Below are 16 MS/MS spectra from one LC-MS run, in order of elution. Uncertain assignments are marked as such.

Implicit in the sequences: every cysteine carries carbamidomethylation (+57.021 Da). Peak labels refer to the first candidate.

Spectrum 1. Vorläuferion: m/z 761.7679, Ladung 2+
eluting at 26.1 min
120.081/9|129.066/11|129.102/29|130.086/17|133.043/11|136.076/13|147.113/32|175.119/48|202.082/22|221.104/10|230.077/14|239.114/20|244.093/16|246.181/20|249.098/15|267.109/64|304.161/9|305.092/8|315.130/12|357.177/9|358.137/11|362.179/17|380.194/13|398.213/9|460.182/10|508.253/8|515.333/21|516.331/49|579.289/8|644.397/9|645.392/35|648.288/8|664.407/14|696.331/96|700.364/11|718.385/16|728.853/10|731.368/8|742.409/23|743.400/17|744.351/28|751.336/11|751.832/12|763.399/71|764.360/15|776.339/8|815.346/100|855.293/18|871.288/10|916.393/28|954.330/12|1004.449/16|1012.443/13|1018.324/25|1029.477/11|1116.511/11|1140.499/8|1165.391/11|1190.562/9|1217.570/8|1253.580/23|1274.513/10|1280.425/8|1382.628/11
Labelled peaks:
imm F 120.08
b2 129.07
imm C(cam) 133.04
y1 175.12
y2 304.16
b4 358.14
y6 855.29
y7-CH4SO 954.33
y7 1018.32
y8 1165.39
y9 1280.43
Candidate peptides:
#1 GANDFM(diox)CDEM(ox)ER, 0.40
#2 something else, 0.60

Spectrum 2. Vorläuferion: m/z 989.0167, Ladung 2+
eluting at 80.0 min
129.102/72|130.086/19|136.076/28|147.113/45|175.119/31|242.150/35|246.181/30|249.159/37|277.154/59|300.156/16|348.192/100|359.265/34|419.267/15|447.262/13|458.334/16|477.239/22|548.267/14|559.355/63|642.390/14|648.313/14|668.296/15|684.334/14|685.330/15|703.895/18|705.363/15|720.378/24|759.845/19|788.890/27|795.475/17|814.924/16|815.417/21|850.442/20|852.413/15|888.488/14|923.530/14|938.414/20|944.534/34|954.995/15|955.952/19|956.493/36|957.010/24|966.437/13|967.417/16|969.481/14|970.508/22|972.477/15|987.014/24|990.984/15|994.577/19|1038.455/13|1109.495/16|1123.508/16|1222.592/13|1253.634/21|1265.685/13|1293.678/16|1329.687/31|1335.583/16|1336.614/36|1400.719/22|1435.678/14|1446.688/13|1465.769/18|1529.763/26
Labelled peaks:
y1-H2O 129.10
y1-NH3 130.09
imm Y 136.08
y1 147.11
y2 246.18
a2 249.16
b2 277.15
int(AVE) 300.16
b3 348.19
y3 359.27
a4 419.27
b4 447.26
y4 458.33
b14^2 759.85
y7 795.48
y15^2 814.92
y16^2 850.44
y8 923.53
y9 994.58
y12-CH4SO 1265.69
y12 1329.69
y13 1400.72
y14-CH4SO 1465.77
y14 1529.76
Candidate peptides:
#1 IYAVEASTM(ox)AQHAEVLVK picked at isotope +1, 0.99
Molecular formula: C87H142N22O28S
Protein: Histone-arginine methyltransferase CARM1 (CARM1, Q86X55)
Position in protein: 210-227
Taxon: Homo sapiens
Order not shown by the fragments: I1-Y2, S7-M9, H12-E14

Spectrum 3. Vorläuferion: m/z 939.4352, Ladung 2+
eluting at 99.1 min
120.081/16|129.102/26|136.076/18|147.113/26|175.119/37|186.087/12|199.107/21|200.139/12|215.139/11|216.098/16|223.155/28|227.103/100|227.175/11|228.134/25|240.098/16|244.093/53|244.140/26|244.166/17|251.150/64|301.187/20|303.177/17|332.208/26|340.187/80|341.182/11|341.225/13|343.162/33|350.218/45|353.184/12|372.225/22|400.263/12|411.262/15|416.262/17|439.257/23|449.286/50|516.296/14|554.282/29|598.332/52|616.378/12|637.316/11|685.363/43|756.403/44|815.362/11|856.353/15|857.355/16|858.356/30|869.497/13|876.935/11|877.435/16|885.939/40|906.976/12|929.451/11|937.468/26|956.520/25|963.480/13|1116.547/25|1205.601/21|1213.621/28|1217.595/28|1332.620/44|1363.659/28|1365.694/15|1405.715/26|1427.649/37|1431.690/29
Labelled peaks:
y1 175.12
a2 199.11
b2 227.10
b3 340.19
a4 411.26
b4 439.26
b5 554.28
b6-H2O 637.32
b7 815.36
Candidate peptides:
#1 PEIVDTCSLASP(ox)ASVCR, 0.35
#2 something else, 0.65

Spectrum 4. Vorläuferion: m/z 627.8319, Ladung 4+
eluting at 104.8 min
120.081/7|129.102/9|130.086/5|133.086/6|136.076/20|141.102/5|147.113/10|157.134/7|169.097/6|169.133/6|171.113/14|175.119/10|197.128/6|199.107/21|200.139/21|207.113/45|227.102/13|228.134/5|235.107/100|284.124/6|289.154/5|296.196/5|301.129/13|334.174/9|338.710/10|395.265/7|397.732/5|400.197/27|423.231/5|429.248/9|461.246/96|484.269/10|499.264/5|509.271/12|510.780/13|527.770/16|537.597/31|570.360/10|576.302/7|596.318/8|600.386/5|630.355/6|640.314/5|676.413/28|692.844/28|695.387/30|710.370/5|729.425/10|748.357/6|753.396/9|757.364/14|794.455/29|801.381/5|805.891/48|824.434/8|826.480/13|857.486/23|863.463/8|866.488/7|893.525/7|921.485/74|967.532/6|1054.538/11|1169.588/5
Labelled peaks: -
Candidate peptides: no confident match

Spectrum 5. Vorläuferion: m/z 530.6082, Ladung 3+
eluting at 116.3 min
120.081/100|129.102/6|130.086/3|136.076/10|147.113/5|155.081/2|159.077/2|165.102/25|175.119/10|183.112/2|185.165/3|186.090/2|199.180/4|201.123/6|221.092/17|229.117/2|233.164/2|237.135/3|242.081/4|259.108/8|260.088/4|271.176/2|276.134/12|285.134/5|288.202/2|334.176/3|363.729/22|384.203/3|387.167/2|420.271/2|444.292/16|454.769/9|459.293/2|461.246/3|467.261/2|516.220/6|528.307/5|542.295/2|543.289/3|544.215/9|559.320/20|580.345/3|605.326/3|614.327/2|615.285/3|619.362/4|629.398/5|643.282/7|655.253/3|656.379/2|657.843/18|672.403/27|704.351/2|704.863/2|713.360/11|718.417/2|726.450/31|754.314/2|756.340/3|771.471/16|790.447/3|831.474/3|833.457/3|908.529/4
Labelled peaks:
imm F 120.08
y1 175.12
int(IN(deam)-CO) 201.12
int(IN(deam)) 229.12
int(HV) 237.14
b2-NH3 259.11
int(SGD) 260.09
y2-NH3 271.18
b2 276.13
int(FH) 285.13
y2 288.20
int(FHV) 384.20
y4 444.29
y8^2 454.77
y9^2 528.31
y5-NH3 542.30
y5 559.32
y11-H2O^2 605.33
y11^2 614.33
y12^2 657.84
y6 672.40
y13-NH3^2 713.36
y7 771.47
y8 908.53
Candidate peptides:
#1 FQSGDFHVIN(deam)GVLR, 0.99
Molecular formula: C72H108N20O21
Protein: Exportin-2 (CSE1L, P55060)
Position in protein: 138-151
Taxon: Homo sapiens
Order not shown by the fragments: F1-Q2, G4-D5, G11-V12

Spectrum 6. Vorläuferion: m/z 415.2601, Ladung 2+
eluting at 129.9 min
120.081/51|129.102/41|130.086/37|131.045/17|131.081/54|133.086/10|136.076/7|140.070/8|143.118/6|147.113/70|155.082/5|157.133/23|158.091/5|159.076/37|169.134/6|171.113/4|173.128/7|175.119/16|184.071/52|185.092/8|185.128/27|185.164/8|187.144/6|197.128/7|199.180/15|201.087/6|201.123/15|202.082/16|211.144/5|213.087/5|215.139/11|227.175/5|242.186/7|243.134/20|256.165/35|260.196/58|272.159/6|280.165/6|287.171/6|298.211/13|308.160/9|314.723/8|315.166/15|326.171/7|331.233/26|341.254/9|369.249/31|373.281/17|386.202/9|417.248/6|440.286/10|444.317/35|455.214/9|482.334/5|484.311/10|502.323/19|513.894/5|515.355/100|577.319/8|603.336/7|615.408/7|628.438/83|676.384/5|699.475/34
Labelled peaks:
y1-H2O 129.10
y1-NH3 130.09
b1 131.05
y1 147.11
int(AL-CO) 157.13
b2-H2O 184.07
int(AL) 185.13
b2 202.08
y2-H2O 242.19
int(ALA) 256.17
y2 260.20
a3 287.17
int(LAL) 298.21
y6^2 314.72
b3 315.17
y3 331.23
int(ALAL) 369.25
b4 386.20
y4 444.32
y5 515.36
y6 628.44
y7 699.48
Candidate peptides:
#1 (carb)-SALALAIK, 0.90
Molecular formula: C37H68N10O11
Protein: Proteasome subunit alpha type-4 (PSMA4, P25789)
Position in protein: 188-195
Taxon: Homo sapiens
Order not shown by the fragments: none

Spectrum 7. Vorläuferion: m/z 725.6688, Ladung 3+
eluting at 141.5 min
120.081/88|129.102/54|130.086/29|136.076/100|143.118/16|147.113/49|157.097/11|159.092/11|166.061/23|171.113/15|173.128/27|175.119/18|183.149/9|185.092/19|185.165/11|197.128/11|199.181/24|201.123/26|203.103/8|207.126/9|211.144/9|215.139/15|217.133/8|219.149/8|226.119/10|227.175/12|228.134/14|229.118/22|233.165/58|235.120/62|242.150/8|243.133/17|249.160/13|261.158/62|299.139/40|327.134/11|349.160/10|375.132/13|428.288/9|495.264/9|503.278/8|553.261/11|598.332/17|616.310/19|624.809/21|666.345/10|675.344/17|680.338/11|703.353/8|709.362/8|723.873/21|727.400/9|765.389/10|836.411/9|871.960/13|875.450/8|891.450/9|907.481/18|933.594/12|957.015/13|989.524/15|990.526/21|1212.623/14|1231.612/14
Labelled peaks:
imm F 120.08
y1-H2O 129.10
y1-NH3 130.09
imm Y 136.08
y1 147.11
a2 299.14
b2 327.13
int(CDV) 375.13
y6 598.33
y11^2 616.31
y11 1231.61
Candidate peptides:
#1 YYECDVLPFM(ox)EIGSVAHK picked at isotope +1, 0.45
#2 something else, 0.55

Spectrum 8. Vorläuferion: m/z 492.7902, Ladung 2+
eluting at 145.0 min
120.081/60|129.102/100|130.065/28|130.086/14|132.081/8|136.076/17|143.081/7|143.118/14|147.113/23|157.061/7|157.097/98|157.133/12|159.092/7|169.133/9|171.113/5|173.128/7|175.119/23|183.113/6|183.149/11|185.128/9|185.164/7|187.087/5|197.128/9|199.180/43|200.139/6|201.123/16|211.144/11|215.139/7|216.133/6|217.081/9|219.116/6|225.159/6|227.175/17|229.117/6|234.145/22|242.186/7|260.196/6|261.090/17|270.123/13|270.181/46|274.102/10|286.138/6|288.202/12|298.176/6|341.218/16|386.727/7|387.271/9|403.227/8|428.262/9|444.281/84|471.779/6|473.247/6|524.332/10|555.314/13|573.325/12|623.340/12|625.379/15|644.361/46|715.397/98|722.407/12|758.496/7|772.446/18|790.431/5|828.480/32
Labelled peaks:
a1 129.10
y1-NH3 130.09
int(AA) 143.08
y1 147.11
b1 157.10
int(LA-CO) 157.13
int(LS-CO) 173.13
int(LS-H2O) 183.11
int(PL-CO) 183.15
int(LA) 185.13
int(LS) 201.12
int(PL) 211.14
y2-H2O 216.13
y2 234.15
a2 242.19
b2 270.18
int(PLS) 298.18
b3 341.22
y4 444.28
y5-H2O 555.31
y5 573.33
y6 644.36
y7 715.40
y8 828.48
Candidate peptides:
#1 (carb)-LLAAEPLSK, 0.90
Molecular formula: C44H77N11O14
Protein: Procollagen galactosyltransferase 1 (COLGALT1, Q8NBJ5)
Position in protein: 509-517
Taxon: Homo sapiens
Order not shown by the fragments: P6-L7

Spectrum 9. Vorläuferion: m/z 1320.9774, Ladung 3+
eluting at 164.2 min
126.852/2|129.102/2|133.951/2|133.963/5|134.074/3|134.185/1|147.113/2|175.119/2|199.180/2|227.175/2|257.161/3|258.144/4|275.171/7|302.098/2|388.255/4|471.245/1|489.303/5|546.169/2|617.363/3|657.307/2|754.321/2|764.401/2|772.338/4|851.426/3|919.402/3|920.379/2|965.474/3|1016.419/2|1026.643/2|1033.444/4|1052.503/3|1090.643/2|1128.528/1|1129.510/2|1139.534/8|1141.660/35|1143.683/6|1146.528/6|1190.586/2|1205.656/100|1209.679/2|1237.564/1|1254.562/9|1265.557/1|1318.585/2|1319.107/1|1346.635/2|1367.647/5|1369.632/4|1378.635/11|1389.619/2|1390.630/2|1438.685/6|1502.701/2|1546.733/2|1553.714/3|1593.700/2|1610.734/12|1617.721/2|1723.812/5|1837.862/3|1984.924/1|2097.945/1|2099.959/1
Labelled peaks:
y1-H2O 129.10
y1 147.11
y2-H2O 257.16
y2-NH3 258.14
y2 275.17
int(EDG) 302.10
y3 388.26
int(LLED) 471.25
y4 489.30
y5 617.36
y6 764.40
y7 851.43
y8 965.47
y9 1052.50
y10 1139.53
y11 1254.56
y23^2 1265.56
y25-CH4SO^2 1346.64
y12 1367.65
y25-H2O^2 1369.63
y25^2 1378.64
y13 1438.69
y15-CH4SO 1546.73
y14 1553.71
y15-NH3 1593.70
y15 1610.73
y16 1723.81
y17 1837.86
y18 1984.92
y19 2099.96
Candidate peptides:
#1 LEAEIATYRRLLEDGEDFNLGDALDSSNSM(ox)QTIQK picked at isotope +2, 0.99
Molecular formula: C167H268N46O63S
Protein: Keratin, type I cytoskeletal 18 (KRT18, P05783)
Position in protein: 373-407
Taxon: Homo sapiens
Order not shown by the fragments: L1-R10, E13-E16

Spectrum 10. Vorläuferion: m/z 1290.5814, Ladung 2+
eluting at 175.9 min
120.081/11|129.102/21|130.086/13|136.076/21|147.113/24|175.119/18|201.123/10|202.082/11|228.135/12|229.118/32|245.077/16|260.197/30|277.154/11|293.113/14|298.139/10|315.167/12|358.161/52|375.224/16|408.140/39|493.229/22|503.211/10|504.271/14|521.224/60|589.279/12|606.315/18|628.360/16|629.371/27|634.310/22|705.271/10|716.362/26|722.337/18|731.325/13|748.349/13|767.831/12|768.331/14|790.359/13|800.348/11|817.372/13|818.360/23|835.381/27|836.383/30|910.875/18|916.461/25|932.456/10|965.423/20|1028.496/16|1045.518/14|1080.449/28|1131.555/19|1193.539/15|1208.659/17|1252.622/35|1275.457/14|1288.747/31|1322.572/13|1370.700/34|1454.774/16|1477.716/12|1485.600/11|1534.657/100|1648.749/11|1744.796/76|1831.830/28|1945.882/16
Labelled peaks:
y1-H2O 129.10
y1-NH3 130.09
imm Y 136.08
y1 147.11
a2 201.12
int(NS) 202.08
int(LN) 228.14
b2 229.12
int(DE) 245.08
y2 260.20
int(YL) 277.15
int(EY) 293.11
int(LNS) 315.17
b3 358.16
y3 375.22
int(DEY) 408.14
a4 493.23
b4-H2O 503.21
y4 504.27
b4 521.22
a5 606.32
b5 634.31
y6 722.34
b6-NH3 731.33
b6 748.35
y13^2 767.83
y13^2+i 768.33
b7-H2O 817.37
b7-NH3 818.36
b7 835.38
y7 836.38
y8 965.42
b9-NH3 1028.50
b9 1045.52
y9 1080.45
y10 1193.54
y11 1322.57
y13 1534.66
y15 1744.80
y16 1831.83
y17 1945.88
Candidate peptides:
#1 LDEYLNSPLPDEIDENSMEDIK picked at isotope +1, 0.90
Molecular formula: C110H171N25O44S
Protein: Chloride intracellular channel protein 4 (CLIC4, Q9Y696)
Position in protein: 151-172
Taxon: Homo sapiens
Order not shown by the fragments: L1-D2, P8-L9, P10-D11, S17-M18

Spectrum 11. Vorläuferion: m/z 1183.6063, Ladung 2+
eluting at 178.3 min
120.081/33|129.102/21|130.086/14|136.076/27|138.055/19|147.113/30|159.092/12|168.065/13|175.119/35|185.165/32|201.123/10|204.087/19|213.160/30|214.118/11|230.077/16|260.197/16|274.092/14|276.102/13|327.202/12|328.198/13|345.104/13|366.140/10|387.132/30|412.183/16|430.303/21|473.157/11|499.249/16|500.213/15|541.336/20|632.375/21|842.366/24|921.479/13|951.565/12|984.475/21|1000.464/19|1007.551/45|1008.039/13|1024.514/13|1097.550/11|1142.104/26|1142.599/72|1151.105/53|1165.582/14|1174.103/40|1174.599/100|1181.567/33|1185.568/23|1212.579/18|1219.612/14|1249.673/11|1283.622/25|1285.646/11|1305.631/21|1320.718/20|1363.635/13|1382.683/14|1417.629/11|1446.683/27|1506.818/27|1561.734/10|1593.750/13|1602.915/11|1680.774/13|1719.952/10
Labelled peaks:
imm F 120.08
y1-H2O 129.10
y1-NH3 130.09
y1 147.11
y2 260.20
b2 276.10
b3-NH3 387.13
b4-NH3 500.21
y5 632.38
b7-NH3 842.37
y8 1007.55
p-CH4SO^2 1151.11
p-H2O^2 1174.10
p-NH3^2 1174.60
b11-NH3 1212.58
y10 1249.67
y11 1320.72
y13 1506.82
y15 1719.95
Candidate peptides:
#1 QM(ox)QLENVSVALEFLDRESIK picked at isotope +1, 0.80
#2 QM(ox)Q(deam)LENVSVALEFLDRESIK, 0.05
#3 something else, 0.15

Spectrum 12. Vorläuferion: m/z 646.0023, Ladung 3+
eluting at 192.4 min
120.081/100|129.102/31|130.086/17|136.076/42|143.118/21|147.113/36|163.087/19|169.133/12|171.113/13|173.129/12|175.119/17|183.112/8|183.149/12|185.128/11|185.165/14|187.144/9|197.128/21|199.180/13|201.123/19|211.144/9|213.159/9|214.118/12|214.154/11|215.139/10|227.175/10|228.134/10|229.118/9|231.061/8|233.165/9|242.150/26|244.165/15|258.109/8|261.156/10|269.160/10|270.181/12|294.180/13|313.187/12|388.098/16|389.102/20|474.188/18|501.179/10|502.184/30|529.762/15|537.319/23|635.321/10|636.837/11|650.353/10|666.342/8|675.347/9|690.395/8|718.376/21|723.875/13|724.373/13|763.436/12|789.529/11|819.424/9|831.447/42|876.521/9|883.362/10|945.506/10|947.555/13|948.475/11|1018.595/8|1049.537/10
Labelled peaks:
imm F 120.08
y1-H2O 129.10
y1-NH3 130.09
imm Y 136.08
y1 147.11
a1 163.09
y2 261.16
int(GLV) 270.18
b9^2 529.76
y5 666.34
y11^2 675.35
y12^2 723.88
b6 724.37
Candidate peptides:
#1 (carb)-FSLVPHNYGLVLYENK, 0.40
#2 something else, 0.60

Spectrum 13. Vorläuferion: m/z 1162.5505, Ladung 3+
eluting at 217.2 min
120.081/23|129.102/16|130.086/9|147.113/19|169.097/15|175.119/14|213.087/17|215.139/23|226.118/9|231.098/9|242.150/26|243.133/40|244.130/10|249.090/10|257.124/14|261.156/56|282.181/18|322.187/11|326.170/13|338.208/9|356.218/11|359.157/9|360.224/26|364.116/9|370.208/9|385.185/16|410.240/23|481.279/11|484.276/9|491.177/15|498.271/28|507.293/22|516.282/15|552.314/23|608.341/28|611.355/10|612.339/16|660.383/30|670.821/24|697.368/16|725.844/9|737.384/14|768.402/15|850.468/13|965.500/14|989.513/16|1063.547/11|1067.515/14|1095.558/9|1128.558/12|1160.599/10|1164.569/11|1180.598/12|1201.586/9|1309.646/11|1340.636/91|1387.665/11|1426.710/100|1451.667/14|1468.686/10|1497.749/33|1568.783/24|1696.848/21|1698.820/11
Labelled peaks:
imm F 120.08
y1-H2O 129.10
y1-NH3 130.09
y1 147.11
int(PD) 213.09
a2 215.14
int(QP) 226.12
int(TE) 231.10
int(IQ) 242.15
b2 243.13
y2-NH3 244.13
int(M(ox)T) 249.09
int(QQ) 257.12
y2 261.16
b3-H2O 338.21
b3 356.22
int(TEQ) 359.16
y3 360.22
int(SEM(ox)) 364.12
int(IQQ) 370.21
b4 484.28
int(PDYD) 491.18
y4 507.29
y5 608.34
b5 612.34
y11^2 670.82
y12-H2O^2 725.84
y6 737.38
y7 850.47
y8 965.50
b9 1067.52
y9 1128.56
b10 1180.60
b11 1309.65
y11 1340.64
y12-NH3 1451.67
y12 1468.69
Candidate peptides:
#1 EIIQQGPDWLELSEM(ox)TEQPDYDLETFVNK picked at isotope +2, 0.99
Molecular formula: C154H231N35O55S
Protein: Kinesin-like protein KIF2C (KIF2C, Q99661)
Position in protein: 654-682
Taxon: Homo sapiens
Order not shown by the fragments: E1-I2, G6-W9, L12-E17, P19-D20

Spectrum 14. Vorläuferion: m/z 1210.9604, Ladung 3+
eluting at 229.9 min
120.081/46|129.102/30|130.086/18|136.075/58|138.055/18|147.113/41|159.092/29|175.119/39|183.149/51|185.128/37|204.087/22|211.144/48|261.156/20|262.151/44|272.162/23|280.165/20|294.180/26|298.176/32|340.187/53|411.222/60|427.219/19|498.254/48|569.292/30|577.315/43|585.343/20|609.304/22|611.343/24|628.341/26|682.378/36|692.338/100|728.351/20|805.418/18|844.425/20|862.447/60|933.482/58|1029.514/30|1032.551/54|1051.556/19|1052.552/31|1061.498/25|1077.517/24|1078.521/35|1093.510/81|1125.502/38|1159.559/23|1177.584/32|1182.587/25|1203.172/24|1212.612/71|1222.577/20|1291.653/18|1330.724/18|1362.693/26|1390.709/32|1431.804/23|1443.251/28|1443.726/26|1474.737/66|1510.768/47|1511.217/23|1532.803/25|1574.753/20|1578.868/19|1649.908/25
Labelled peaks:
imm F 120.08
y1 175.12
b2 185.13
y2 262.15
b3 272.16
int(SPL-H2O) 280.17
int(SPL) 298.18
int(PLE) 340.19
int(PLEA) 411.22
int(SPLE) 427.22
int(PVFVAA) 585.34
b6 611.34
y6-CH4SO 628.34
b7 682.38
y6 692.34
y7 805.42
y8-H2O 844.43
y8 862.45
y9 933.48
y10 1032.55
y22^2 1182.59
y12 1291.65
y13 1362.69
y28^2 1474.74
y15 1532.80
Candidate peptides:
#1 IASPLEAPVFVAAPHSTFFDGIACVVAGLPSM(ox)VSR picked at isotope +1, 0.90
Molecular formula: C165H257N41O47S2
Protein: Lysophosphatidylcholine acyltransferase 2 (LPCAT2, Q7L5N7)
Position in protein: 132-166
Taxon: Homo sapiens
Order not shown by the fragments: I1-A2, P4-E6, P8-A13, P14-D20, G21-I22, C24-V25, P30-V33

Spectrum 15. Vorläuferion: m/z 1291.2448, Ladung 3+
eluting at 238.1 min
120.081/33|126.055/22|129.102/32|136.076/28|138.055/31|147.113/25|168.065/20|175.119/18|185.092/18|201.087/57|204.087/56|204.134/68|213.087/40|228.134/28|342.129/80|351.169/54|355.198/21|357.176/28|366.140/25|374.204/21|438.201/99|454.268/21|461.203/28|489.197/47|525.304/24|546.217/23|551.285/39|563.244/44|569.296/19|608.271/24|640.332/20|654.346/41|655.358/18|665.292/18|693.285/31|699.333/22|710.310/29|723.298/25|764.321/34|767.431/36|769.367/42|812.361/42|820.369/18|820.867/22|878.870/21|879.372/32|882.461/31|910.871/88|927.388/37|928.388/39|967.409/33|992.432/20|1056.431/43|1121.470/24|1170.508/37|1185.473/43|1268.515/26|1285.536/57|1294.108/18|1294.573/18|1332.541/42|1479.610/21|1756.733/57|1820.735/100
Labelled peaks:
imm F 120.08
y1-H2O 129.10
imm Y 136.08
y1 147.11
int(PS) 185.09
int(AE) 201.09
y2 204.13
int(DP) 213.09
int(NL) 228.13
int(PDE) 342.13
int(PSLG) 355.20
int(GVAE) 357.18
int(PSLGV) 454.27
int(AM(ox)EI) 461.20
int(PDEF) 489.20
int(PSLGVA) 525.30
b5-NH3 546.22
b5 563.24
b6-NH3 693.29
b6 710.31
b7-NH3 764.32
y7 812.36
y15^2 910.87
y8 927.39
b8 928.39
y16^2 967.41
y9 1056.43
b10 1170.51
y10 1185.47
b11-NH3 1268.52
b11 1285.54
y11 1332.54
y12 1479.61
y15 1820.74
Candidate peptides:
#1 GYDNLFAM(ox)EIDPSLGVAELPDEFFEEDNM(diox)LSMGK, 0.25
#2 GYDNLFAM(ox)EIDPSLGVAELPDEFFEEDNMLSM(diox)GK, 0.15
#3 something else, 0.60

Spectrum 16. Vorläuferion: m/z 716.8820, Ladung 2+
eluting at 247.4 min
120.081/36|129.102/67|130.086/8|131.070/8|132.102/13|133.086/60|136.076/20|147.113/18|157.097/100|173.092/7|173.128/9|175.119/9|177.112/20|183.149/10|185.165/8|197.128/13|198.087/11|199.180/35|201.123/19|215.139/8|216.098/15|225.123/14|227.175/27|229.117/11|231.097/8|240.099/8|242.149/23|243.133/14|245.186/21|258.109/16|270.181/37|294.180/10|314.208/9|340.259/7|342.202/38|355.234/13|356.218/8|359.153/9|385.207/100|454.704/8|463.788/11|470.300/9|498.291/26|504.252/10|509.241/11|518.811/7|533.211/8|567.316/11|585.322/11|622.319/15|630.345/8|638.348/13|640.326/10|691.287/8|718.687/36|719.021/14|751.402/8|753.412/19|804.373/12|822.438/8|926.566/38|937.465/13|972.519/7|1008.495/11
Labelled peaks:
a1 129.10
y1 132.10
b1 157.10
y2-H2O 227.18
y2 245.19
b2 270.18
int(LDI) 342.20
y3-H2O 355.23
y3-NH3 356.22
int(TEQ) 359.15
b3 385.21
a4 470.30
b4 498.29
b5-H2O 567.32
b5 585.32
b6-H2O 638.35
Candidate peptides:
#1 (carb)-LLDISASSTEQIL, 0.90
Molecular formula: C61H105N15O24
Protein: Mitochondrial import inner membrane translocase subunit TIM44 (TIMM44, O43615)
Position in protein: 440-452
Taxon: Homo sapiens
Order not shown by the fragments: A6-Q11

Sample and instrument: The sample originates from Homo sapiens. The sample: strain: SUM159; material: cancer cells; resistance: MZ1-resistant; extract: total proteome. Proteins were subjected to digestion with trypsin. Tandem mass spectra were obtained by HCD.